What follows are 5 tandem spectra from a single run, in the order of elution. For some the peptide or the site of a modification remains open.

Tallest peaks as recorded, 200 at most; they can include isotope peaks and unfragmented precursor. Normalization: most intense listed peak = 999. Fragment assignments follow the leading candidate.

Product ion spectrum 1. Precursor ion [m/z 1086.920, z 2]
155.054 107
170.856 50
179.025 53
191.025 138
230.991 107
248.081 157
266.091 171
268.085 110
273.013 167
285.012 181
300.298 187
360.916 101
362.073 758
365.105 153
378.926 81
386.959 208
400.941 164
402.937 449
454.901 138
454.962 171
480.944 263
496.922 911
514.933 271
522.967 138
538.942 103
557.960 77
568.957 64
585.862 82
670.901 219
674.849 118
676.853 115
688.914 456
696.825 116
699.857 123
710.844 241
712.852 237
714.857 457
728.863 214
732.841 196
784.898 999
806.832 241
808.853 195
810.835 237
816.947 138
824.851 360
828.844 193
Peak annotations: no ion series assigned
Match: no reliable match

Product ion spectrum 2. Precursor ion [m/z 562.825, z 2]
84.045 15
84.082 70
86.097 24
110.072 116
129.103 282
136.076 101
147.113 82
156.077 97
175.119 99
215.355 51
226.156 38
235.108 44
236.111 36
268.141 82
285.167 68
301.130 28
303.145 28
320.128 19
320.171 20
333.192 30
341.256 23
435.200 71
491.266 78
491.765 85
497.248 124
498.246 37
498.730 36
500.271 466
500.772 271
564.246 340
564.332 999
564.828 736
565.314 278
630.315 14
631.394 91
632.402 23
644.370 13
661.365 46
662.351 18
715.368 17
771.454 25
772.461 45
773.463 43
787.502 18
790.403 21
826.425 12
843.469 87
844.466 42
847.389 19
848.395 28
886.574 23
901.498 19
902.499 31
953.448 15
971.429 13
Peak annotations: no ion series assigned
Match: none found

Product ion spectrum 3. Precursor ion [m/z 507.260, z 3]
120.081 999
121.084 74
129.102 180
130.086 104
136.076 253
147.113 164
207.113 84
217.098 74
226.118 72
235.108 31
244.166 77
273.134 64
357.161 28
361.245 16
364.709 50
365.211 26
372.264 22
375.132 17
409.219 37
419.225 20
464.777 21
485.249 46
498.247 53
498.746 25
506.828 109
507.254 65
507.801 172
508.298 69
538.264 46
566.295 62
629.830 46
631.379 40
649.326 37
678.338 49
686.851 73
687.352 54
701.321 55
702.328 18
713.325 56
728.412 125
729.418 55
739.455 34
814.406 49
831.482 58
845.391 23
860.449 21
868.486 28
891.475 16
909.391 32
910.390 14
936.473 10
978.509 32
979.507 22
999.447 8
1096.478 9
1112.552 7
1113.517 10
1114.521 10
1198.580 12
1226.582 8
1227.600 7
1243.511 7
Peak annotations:
mz,ion
147.113,y1+ +K
361.245,y3+ +TI
860.449,y7+
629.830,y10++ +QNR
686.851,y11++ +N
129.102,y1-H2O+
130.086,y1-NH3+
120.081,imm F
121.084,imm F 13C
687.352,y11++ 13C
Match: FNQNRPWSETIK
Confidence in the match: 0.90

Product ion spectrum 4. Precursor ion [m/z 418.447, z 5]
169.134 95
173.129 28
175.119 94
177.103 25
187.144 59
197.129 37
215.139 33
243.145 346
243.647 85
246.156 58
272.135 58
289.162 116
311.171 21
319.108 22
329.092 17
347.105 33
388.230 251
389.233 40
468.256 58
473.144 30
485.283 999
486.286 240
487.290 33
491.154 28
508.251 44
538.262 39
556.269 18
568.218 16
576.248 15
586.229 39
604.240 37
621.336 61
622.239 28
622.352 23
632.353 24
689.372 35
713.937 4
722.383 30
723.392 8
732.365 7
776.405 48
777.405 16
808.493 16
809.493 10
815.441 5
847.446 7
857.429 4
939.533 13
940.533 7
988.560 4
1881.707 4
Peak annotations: no ion series assigned
Match: unidentified

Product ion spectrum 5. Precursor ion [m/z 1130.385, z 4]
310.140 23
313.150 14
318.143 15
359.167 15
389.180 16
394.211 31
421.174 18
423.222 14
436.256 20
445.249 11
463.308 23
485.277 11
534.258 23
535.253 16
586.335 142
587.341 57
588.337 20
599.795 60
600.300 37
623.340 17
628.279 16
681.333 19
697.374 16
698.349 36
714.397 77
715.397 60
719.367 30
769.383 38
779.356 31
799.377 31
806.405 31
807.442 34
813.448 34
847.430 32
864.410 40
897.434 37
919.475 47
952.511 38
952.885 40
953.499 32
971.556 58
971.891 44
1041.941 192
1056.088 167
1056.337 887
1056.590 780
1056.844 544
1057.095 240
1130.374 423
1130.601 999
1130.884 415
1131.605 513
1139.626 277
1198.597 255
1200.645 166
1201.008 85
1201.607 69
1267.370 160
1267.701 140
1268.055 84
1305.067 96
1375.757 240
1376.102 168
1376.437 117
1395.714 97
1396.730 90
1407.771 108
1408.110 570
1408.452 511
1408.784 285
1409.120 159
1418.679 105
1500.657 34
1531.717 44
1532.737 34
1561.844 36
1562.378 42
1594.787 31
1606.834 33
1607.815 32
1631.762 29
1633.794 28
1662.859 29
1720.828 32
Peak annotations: no ion series assigned
Match: unassigned

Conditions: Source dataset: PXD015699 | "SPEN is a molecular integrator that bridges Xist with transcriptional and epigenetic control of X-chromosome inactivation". Species sampled: Mus musculus. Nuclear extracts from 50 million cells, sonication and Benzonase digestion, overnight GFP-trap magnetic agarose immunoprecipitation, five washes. Conditions of this sample: material: nuclear extract; extract: GFP-trap immunoprecipitate. Proteins were cut into peptides with trypsin. Measured on Q Exactive HF-X (HCD).